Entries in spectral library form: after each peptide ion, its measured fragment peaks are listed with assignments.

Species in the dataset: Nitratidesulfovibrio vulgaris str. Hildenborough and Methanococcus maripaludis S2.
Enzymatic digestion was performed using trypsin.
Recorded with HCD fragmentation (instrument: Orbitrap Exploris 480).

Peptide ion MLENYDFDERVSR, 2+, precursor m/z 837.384
- [129.102,39%]
- [130.087,12%]
- [136.076,19%] (immonium Y)
- [147.113,20%]
- [175.120,37%] (y1+)
- [217.137,56%] (a2+)
- [245.133,34%] (b2+)
- [323.685,24%]
- [361.222,12%] (y3+)
- [374.174,20%] (b3+)
- [454.734,100%] (y7++)
- [488.220,15%] (b4+)
- [517.323,18%] (y4+)
- [593.780,16%] (y9++)
- [629.340,17%] (y5-NH3+)
- [646.364,90%] (y5+)
- [650.800,71%] (y10++)
- [651.291,29%] (b5+)
- [715.324,32%] (y11++)
- [730.431,16%]
- [744.368,13%] (y6-NH3+)
- [761.397,11%] (y6+)
- [766.282,18%]
- [771.874,17%] (y12++)
- [787.460,33%]
- [787.924,23%]
- [819.406,21%]
- [827.982,35%]
- [828.391,37%] (precursor-H2O++)
- [828.862,59%] (precursor-NH3++)
- [891.430,17%] (y7-NH3+)
- [908.461,43%] (y7+)
- [1006.455,31%] (y8-NH3+)
- [1028.396,16%] (b8+)
- [1169.536,19%] (y9-NH3+)
- [1230.765,20%]
- [1283.554,16%] (y10-NH3+)
- [1301.787,11%]
- [1412.618,20%] (b11+)
- [1499.638,15%] (b12+)
Certainty: secure

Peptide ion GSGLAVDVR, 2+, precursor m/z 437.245
- [110.071,2%]
- [117.066,9%] (a2+)
- [127.051,4%] (b2-H2O+)
- [129.103,4%]
- [139.051,4%]
- [143.118,16%] (internal GL-CO)
- [145.061,8%] (b2+)
- [158.093,1%] (y1-NH3+)
- [171.114,8%] (internal GL)
- [175.120,8%] (y1+)
- [184.072,20%] (b3-H2O+)
- [185.129,3%] (internal LA)
- [202.083,6%] (b3+)
- [213.124,2%]
- [242.151,3%] (internal GLA)
- [255.110,2%]
- [257.162,2%] (y2-NH3+)
- [258.145,2%] (internal SGL)
- [269.162,7%]
- [270.144,2%]
- [273.119,2%]
- [274.188,69%] (y2+)
- [287.172,15%] (a4+)
- [297.156,2%] (b4-H2O+)
- [315.168,3%] (b4+)
- [321.158,2%]
- [340.200,3%]
- [358.210,5%] (a5+)
- [368.194,4%] (b5-H2O+)
- [386.204,2%] (b5+)
- [389.216,15%] (y3+)
- [428.240,8%] (precursor-H2O++)
- [488.285,30%] (y4+)
- [542.295,1%] (y5-NH3+)
- [559.322,100%] (y5+)
- [564.280,1%]
- [582.293,2%] (b7-H2O+)
- [672.412,8%] (y6+)
- [673.407,1%]
- [729.427,28%] (y7+)
Certainty: secure